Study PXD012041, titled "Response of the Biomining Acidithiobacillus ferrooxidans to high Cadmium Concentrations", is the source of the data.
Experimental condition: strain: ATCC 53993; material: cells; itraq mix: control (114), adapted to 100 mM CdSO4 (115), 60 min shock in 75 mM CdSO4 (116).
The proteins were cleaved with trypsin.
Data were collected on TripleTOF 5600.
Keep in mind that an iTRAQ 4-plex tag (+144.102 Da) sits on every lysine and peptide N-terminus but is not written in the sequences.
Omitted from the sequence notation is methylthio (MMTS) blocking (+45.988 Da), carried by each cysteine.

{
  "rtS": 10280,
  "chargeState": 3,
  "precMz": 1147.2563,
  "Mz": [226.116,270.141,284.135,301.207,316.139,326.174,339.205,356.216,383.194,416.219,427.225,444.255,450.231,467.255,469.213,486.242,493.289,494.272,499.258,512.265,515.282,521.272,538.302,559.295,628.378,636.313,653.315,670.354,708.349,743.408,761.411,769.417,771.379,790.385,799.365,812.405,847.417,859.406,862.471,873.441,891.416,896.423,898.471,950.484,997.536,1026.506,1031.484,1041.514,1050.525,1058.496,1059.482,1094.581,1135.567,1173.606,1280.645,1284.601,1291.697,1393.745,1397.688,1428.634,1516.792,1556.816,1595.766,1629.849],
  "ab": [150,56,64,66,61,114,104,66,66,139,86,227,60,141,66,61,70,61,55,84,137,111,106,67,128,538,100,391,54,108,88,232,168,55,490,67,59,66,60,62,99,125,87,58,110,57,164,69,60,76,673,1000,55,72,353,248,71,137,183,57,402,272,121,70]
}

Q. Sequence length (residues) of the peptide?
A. Residue count: 29.

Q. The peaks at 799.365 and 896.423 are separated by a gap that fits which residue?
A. The distance between the peaks is 97.058, which fits the residue mass of proline (P), 97.053.

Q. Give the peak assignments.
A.
444.255,y4
670.354,y6 +PE
769.417,y7 +V
898.471,y8 +E
997.536,y9 +V
1094.581,y10 +P
1280.645,y11 +W
1393.745,y12 +L
1556.816,y13 +Y
636.313,b5
799.365,b6 +Y
896.423,b7 +P
1059.482,b8 +Y
1284.601,b10 +PQ
1397.688,b11 +L
427.225,y4-NH3
653.315,y6-NH3
771.379,a6
226.116,internal-PQ

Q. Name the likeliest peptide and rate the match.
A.
* VGGYDYPYPQLQASTVYLWPVEVPEPATR, 99%

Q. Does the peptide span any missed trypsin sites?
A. Zero missed sites.

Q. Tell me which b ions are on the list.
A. b5, b6, b7, b8, b10 and b11.

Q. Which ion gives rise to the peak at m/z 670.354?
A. What appears at m/z 670.354 is y6, namely the last 6 residues (PEPATR), charge 1+.